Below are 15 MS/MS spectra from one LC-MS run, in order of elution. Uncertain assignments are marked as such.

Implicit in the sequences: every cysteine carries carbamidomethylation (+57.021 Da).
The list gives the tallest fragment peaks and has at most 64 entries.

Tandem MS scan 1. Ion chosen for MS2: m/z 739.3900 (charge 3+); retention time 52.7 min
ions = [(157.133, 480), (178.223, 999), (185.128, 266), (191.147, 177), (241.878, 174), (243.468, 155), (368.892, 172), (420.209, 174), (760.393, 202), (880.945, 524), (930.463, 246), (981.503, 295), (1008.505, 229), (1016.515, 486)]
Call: AIATVSENTKQEAIDEVK[+114.0429]R (low)
Precursor neutral mass: 2215.148 Da
Peak annotations:
a2+	157.133
b2+	185.128
y5+	760.393
y14++	880.945
y15++	930.463
y17++	1016.515

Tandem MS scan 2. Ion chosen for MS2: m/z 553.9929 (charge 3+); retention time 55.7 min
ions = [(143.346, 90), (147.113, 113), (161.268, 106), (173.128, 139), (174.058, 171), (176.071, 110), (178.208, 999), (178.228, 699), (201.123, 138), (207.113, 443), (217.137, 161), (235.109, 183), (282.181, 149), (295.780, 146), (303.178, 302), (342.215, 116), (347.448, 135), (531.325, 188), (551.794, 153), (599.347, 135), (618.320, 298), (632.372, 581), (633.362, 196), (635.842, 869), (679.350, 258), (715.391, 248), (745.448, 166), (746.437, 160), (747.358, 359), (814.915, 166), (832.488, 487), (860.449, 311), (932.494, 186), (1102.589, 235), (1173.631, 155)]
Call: EKVSTAVLSITAK[+114.0429]AK (fairly high)
Modified residues: a diglycine remnant of ubiquitin on K13 | Precursor mass error: +0.1 ppm | Matched intensity: 21% | Species: Homo sapiens | Precursor neutral mass: 1658.957 Da
Peak annotations:
y1+	147.113
y2-NH3+	201.123
y4+	531.325
y5+	632.372
b7+	715.391
y6+	745.448
y7+	832.488

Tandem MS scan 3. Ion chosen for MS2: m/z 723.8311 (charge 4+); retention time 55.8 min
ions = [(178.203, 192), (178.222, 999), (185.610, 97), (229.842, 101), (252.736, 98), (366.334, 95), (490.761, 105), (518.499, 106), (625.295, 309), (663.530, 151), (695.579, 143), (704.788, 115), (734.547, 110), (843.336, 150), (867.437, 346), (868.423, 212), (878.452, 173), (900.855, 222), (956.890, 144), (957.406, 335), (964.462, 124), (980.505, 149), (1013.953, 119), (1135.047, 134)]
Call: HVVSCSSQDSTHCAENLLK[+114.0429]ADTYR (low)
Precursor neutral mass: 2891.295 Da
Peak annotations:
y7++	490.761
y5+	625.295
b15++	843.336
y6+	867.437
b17++	956.890
y7+	980.505

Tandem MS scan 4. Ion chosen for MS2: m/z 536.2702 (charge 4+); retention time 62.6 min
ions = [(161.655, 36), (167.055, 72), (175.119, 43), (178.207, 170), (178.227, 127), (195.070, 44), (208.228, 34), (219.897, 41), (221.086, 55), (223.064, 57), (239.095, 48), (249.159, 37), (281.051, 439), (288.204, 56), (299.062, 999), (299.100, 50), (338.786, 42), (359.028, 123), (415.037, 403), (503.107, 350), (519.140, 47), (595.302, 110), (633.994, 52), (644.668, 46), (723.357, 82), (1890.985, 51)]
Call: EK[+114.0429]QCYLQQVKQFCIR (medium); else EKQCYLQQVK[+114.0429]QFCIR (very low)
The peaks do not settle the modification site.
Species: Homo sapiens | Precursor neutral mass: 2141.052 Da
Peak annotations (top candidate):
y1+	175.119
y2+	288.204
y4+	595.302
y5+	723.357

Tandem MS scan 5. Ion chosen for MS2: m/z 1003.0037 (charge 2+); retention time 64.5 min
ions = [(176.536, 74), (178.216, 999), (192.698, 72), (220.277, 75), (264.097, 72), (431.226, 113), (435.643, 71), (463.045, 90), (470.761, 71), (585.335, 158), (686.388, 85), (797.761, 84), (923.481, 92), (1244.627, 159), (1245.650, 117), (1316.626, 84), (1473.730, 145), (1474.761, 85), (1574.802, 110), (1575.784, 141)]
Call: STK[+114.0429]TGTAYTFFTPNNIK (fairly high)
Modified residues: a diglycine remnant of ubiquitin on K3 | Precursor mass error: -1.2 ppm | Matched intensity: 27% | Species: Homo sapiens | Precursor neutral mass: 2003.993 Da
Peak annotations:
b3+	431.226
y5+	585.335
y6+	686.388
y10+	1244.627
y13+	1473.730
y14+	1574.802

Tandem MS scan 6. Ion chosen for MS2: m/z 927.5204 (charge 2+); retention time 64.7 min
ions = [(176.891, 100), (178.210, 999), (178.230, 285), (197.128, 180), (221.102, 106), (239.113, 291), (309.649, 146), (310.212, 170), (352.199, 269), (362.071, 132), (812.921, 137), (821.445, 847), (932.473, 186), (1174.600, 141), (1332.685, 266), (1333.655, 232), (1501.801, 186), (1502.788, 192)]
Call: LVPVLSAK[+114.0429]AAQASDLEK (fairly high)
Modified residues: a diglycine remnant of ubiquitin on K8 | Precursor mass error: +0.2 ppm | Matched intensity: 36% | Species: Homo sapiens | Precursor neutral mass: 1853.026 Da
Peak annotations:
b3+	310.212
y15-NH3++	812.921
y15++	821.445
y9+	932.473
y10+	1174.600
y12+	1332.685

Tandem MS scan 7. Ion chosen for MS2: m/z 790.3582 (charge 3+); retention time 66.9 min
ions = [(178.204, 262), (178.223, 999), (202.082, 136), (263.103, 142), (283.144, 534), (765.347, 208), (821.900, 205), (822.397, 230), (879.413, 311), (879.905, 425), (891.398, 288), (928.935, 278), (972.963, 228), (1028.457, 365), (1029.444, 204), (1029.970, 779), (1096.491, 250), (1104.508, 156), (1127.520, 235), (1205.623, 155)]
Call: YFDSVDICK[+114.0429]VHSDWQEAR (fairly high)
Modified residues: a diglycine remnant of ubiquitin on K9 | Precursor mass error: -0.6 ppm | Matched intensity: 56% | Species: Homo sapiens | Precursor neutral mass: 2368.053 Da
Peak annotations:
internal FD	263.103
a2+	283.144
y11++	765.347
y12++	821.900
y12++ isotope	822.397
y13++	879.413
y7+	891.398
y14++	928.935
y8+	1028.457
y16++	1029.970
y9+	1127.520

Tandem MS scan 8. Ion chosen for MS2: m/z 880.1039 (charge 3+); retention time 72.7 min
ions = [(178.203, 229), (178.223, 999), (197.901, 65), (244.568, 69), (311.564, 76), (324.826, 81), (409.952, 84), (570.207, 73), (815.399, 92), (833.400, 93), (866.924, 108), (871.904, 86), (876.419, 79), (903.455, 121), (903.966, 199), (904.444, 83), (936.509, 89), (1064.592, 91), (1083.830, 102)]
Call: EKEEFAVPENSSVQQFK[+114.0429]EAISK (low)
Precursor neutral mass: 2637.290 Da
Peak annotations:
b7-H2O+	815.399
b7+	833.400
y15++	903.455
y7+	936.509
y8+	1064.592

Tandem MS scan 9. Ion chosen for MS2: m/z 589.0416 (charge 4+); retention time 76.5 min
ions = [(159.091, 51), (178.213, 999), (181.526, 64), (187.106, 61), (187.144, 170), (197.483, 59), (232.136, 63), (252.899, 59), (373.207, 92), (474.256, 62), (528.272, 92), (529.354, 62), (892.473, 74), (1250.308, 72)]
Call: FDDGIK[+114.0429]LDREGWFSVTPEK (low)
Precursor neutral mass: 2352.137 Da
Peak annotations:
immonium W	159.091
y3++	187.106
y3+	373.207
y4+	474.256

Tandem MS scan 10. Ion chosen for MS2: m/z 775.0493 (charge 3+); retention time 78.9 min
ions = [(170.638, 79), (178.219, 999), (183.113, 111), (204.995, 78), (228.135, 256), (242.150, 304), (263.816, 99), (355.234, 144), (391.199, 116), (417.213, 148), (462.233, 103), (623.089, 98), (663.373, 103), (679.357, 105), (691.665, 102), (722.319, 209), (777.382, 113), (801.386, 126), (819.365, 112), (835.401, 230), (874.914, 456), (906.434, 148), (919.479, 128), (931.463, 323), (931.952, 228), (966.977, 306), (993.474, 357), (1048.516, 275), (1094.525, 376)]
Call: LNYAIFDEGHMLK[+114.0429]NMGSIR (fairly high)
Modified residues: a diglycine remnant of ubiquitin on K13 | Precursor mass error: +0.5 ppm | Matched intensity: 35% | Species: Homo sapiens | Precursor neutral mass: 2322.126 Da
Peak annotations:
b2+	228.135
b3+	391.199
b4+	462.233
y11++	679.357
y13++	801.386
y14++	874.914
y7+	919.479
y15++	931.463
y16++	966.977
y17++	1048.516

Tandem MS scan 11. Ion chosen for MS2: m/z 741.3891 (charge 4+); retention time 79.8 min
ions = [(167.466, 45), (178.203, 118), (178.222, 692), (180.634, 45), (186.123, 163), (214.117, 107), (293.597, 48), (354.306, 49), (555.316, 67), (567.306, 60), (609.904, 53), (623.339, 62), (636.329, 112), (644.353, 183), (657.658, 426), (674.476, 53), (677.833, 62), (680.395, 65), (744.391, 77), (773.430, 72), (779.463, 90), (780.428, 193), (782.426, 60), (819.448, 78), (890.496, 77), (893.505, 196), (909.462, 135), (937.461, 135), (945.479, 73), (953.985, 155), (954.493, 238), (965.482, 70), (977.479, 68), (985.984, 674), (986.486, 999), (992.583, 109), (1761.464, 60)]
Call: NVLLDPQLVPGGGASEM[+15.9949]AVAHALTEK[+114.0429]SK (fairly high)
Modified residues: oxidation on M17 and a diglycine remnant of ubiquitin on K26 | Precursor mass error: +1.5 ppm | Matched intensity: 62% | Species: Homo sapiens | Precursor neutral mass: 2961.527 Da
Peak annotations:
a2+	186.123
b2+	214.117
b5+	555.316
y19+++	657.658
b7+	780.428
y6+	819.448
y7+	890.496
b8+	893.505
y18++	937.461
y19-CH4SO++	953.985
y19-CH4SO++ isotope	954.493
y19-NH3++	977.479
y19++	985.984
y19++ isotope	986.486
b9+	992.583

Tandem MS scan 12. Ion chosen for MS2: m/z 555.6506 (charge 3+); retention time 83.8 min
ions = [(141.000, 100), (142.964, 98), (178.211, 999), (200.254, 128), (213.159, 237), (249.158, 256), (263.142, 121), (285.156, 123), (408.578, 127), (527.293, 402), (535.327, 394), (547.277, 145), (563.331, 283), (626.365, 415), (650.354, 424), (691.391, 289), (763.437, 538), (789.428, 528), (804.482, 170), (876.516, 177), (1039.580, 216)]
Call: K[+114.0429]GNLVYIIDFGLAK (fairly high)
Modified residues: a diglycine remnant of ubiquitin on K1 | Precursor mass error: +0.1 ppm | Matched intensity: 58% | Precursor neutral mass: 1663.930 Da
Peak annotations:
internal LV	213.159
internal VY	263.142
internal GNL	285.156
b4+	527.293
y5+	535.327
b5+	626.365
y6+	650.354
y7+	763.437
b6+	789.428
y8+	876.516
y9+	1039.580

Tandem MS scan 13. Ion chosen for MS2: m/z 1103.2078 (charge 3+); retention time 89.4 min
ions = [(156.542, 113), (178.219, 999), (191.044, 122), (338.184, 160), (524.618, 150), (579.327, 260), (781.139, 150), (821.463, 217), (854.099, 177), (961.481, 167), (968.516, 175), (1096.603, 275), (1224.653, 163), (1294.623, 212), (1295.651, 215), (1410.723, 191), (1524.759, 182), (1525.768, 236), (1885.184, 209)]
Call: LPSTGEGTQFYLFENVDNAQQFK[+114.0429]QLYR (fairly high)
Modified residues: a diglycine remnant of ubiquitin on K23 | Precursor mass error: +2.1 ppm | Matched intensity: 39% | Species: Homo sapiens | Precursor neutral mass: 3306.602 Da
Peak annotations:
y2+	338.184
y4+	579.327
y5+	821.463
y7+	1096.603
y8+	1224.653
b12+	1294.623
y11+	1524.759
y11+ isotope	1525.768

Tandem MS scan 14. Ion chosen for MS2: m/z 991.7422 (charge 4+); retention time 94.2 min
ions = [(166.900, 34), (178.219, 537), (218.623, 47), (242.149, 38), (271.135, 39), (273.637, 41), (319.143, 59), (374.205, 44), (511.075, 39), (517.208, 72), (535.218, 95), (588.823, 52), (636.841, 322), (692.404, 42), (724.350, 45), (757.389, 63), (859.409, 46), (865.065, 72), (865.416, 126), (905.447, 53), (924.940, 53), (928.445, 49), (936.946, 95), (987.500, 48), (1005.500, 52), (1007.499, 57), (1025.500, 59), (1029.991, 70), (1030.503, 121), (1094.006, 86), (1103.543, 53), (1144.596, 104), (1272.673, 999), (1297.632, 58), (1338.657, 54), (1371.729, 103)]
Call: TGTQM[+15.9949]PIYVTGITNHQNPFSFGNAVPGLTFHWSVTK (low)
Precursor neutral mass: 3962.940 Da
Peak annotations:
internal PIY	374.205
b5-H2O+	517.208
b5+	535.218
y11++	636.841
y6+	757.389
b17-NH3++	928.445
b17++	936.946
parent-NH3++++	987.500
y8+	1005.500
b9+	1007.499
b20-NH3++	1094.006
y20++	1103.543
y11+	1272.673
y12+	1371.729

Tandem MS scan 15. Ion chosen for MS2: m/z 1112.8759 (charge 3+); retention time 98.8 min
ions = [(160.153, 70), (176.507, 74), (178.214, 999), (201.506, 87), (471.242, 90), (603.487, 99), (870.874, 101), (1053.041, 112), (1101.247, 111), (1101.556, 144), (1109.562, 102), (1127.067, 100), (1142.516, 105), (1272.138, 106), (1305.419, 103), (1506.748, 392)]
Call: VYCENQPMLPIGLSDIPGEAMVKLYCPK[+114.0429] (low); else VYCENQPMLPIGLSDIPGEAMVK[+114.0429]LYCPK (very low)
The peaks do not settle the modification site.
Precursor neutral mass: 3335.606 Da
Peak annotations (top candidate):
y18++	1053.041
y19++	1101.556
b23++	1272.138
y12+	1506.748

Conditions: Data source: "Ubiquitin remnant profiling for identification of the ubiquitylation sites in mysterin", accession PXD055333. Source species: Homo sapiens. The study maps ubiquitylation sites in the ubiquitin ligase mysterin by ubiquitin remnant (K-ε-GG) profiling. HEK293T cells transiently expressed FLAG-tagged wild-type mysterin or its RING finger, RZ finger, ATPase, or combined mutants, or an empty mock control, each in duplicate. Experimental condition: strain: HEK293T; material: cells; genotype: mysterin RING finger mutant (H4014N) overexpression; extract: K-ε-GG ubiquitin remnant peptide enrichment. The digest was prepared with trypsin. The instrument was Orbitrap Fusion Lumos, and the fragmentation method was HCD.